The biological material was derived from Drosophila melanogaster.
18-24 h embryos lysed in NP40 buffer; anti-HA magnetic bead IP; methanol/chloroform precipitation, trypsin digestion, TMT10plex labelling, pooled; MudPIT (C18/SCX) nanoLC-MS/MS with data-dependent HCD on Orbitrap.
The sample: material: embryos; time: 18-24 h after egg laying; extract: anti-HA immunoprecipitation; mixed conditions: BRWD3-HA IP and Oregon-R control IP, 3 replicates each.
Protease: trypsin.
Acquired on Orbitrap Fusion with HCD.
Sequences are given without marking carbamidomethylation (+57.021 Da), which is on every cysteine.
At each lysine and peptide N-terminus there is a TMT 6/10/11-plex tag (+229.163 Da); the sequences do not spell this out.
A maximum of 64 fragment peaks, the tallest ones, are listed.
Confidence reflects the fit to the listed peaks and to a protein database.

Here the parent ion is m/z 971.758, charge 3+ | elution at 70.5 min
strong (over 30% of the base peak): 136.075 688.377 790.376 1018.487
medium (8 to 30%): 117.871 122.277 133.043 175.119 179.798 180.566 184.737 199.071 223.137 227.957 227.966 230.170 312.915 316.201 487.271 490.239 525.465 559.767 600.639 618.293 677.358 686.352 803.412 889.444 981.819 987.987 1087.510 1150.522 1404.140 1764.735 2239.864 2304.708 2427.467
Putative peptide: AGESTDVECYSSDDTYTDVVWER
P(correct): 90%
Calculated mass: 2912.2497 Da; Matched intensity: 50%; Bond coverage: 7 of 22; From protein: Terribly reduced optic lobes, isoform BD (trol, A0ACD4DAU3); Position in protein: 3621-3643; Species: Drosophila melanogaster; Observed mass: 2912.252 Da; Stretches of unproven order: A1-E3, S4-D6, C9-D18, W21-E22
Interpreted peaks: 133.043 Imm-C(cam) | 136.075 Imm-Y | 175.119 y1 | 230.170 cleaved tag | 487.271 b3 | 490.239 y3 | 688.377 y5 | 790.376 b6 | 889.444 b7 | 1018.487 b8